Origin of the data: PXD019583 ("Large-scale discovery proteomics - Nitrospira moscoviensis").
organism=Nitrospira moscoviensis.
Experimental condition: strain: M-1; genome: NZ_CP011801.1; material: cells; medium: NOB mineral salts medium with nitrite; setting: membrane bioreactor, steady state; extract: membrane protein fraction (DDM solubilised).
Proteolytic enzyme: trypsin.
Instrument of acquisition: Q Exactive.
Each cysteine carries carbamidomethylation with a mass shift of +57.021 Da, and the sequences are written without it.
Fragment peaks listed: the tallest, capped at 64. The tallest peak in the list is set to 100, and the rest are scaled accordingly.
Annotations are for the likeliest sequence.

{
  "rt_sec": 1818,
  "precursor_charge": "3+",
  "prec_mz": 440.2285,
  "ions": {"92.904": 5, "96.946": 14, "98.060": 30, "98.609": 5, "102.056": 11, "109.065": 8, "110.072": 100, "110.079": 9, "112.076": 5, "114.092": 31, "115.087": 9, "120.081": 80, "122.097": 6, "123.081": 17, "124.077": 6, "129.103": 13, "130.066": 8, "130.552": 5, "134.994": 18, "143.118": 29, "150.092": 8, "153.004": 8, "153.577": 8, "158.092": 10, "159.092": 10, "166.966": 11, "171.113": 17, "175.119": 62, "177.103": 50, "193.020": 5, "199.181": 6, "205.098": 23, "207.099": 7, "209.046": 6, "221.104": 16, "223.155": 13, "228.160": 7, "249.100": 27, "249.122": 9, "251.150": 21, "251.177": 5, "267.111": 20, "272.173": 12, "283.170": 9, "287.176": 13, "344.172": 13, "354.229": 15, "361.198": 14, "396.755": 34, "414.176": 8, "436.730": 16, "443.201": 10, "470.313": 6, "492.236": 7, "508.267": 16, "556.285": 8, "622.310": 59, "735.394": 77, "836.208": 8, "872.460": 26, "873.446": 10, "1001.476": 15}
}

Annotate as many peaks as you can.
imm. H at 110.072 | imm. F at 120.081 | y(5) at 735.394 | y(1) at 175.119 | y(4) at 622.310 | GF-CO internal at 177.103 | a(2) at 143.118 | EH-H2O internal at 249.100 | y(6) at 872.460 | GF internal at 205.098 | HL internal at 251.150 | EH internal at 267.111 | b(2) at 171.113 | y(3) at 508.267 | y(6)^2+ at 436.730 | y(2) at 361.198 | HL-CO internal at 223.155 | y(2)-NH3 at 344.172 | imm. E at 102.056 | y(1)-NH3 at 158.092 | imm. W at 159.092 | FEH internal at 414.176

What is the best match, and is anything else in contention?
LGFEHLNFWR
Certainty: very high

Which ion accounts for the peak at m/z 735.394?
m/z 735.394 is assigned as y(5), that is, the last 5 residues (LNFWR), charge 1+.

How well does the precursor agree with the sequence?
Calc. m/z 440.2279, error +1.4 ppm.

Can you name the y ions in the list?
y1, y2, y3, y4, y5 and y6.

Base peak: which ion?
At m/z 110.072: imm. H, corresponding to the immonium ion of histidine.